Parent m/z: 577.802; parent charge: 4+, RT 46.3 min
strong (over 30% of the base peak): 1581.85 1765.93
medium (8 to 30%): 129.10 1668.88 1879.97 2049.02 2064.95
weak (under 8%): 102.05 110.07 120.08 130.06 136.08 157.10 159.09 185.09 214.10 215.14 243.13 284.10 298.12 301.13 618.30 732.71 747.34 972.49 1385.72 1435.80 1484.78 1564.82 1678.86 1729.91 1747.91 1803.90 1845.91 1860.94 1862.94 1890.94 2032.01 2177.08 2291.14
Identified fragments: y4 (618.30) | y5 +E (747.34) | y7 +PK (972.49) | y11 (1385.72) | y12 +V (1484.78) | y13 +P (1581.85) | y14 +S (1668.88) | y15 +P (1765.93) | y16 +N (1879.97) | b2 +IE (243.13) | y13-NH3 (1564.82) | y15-H2O (1747.91) | y16-NH3 (1862.94) | y17-NH3 (2049.02) | y18-H2O (2177.08) | a2 (215.14) | int. VG-CO (129.10) | int. VG (157.10) | int. PS (185.09) | int. WN (301.13) | immonium E (102.05) | immonium W (159.09)
Best candidate: IEWNPSPVGRVTPKEWREQ 99%
Molecular formula: C104H158N30O30
Theoretical neutral mass: 2307.1760 Da
Explained intensity: 83%
Cleavages seen: 10 of 18
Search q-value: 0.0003
Neutral mass: 2307.179 Da
Residues the ladder does not order: I1-E2, G9-T12, P13-K14, W16-Q19

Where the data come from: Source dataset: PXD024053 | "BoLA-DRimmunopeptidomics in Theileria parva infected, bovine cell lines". Sample source (organism): Bos taurus. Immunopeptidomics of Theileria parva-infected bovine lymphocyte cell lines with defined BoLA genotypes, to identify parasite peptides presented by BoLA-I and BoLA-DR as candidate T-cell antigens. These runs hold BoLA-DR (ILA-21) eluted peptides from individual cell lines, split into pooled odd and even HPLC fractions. Protease: none.